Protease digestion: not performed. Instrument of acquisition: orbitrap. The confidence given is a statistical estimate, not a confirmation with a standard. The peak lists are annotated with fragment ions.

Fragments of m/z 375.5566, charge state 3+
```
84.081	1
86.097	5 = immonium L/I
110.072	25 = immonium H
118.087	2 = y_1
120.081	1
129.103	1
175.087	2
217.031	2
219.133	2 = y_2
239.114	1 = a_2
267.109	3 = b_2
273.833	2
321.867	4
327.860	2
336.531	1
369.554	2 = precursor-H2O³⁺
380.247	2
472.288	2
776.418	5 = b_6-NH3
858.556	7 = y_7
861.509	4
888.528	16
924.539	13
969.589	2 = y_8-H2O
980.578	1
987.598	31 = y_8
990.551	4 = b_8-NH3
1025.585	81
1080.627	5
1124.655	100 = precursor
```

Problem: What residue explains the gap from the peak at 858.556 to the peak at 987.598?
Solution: That is a gap of 129.042, so it matches glutamate (E) (residue mass 129.043).

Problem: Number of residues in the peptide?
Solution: The peptide is 9 residues long.

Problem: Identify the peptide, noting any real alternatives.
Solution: HETLRRITV
Certainty: 99%
Other contenders: none in contention

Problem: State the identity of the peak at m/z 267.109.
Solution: Peak m/z 267.109 -> b_2: the first 2 residues (HE), charge 1+.

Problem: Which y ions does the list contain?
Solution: y1, y2, y7 and y8.

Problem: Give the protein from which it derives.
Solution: Small subunit processome component 20 homolog (UTP20, O75691), residues 2001 to 2009.